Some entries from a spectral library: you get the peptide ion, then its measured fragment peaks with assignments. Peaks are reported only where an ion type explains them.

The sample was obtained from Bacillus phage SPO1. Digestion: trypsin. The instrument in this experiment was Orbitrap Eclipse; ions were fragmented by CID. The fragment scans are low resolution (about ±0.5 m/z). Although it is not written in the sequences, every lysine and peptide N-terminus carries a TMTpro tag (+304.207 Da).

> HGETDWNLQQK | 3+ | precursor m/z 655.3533
1) 422.53,0.05 = b5^2
2) 451.18,0.57 = y1
3) 452.22,0.12 = y1+i
4) 560.94,0.09 = y6^2
5) 562.04,0.11 = y2-NH3
6) 562.96,0.05 = y2-NH3+i
7) 572.88,0.81 = b7^2
8) 579.19,0.59 = y2
9) 580.15,0.14 = y2+i
10) 629.21,1.00 = b8^2
11) 689.23,0.02 = y3-H2O
12) 690.12,0.09 = y3-NH3
13) 691.20,0.04 = y3-NH3+i
14) 693.73,0.74 = b9^2
15) 707.11,0.27 = y3
16) 708.13,0.16 = y3+i
17) 757.52,0.71 = b10^2
18) 820.19,0.07 = y4
19) 844.17,0.05 = b5
How sure: secure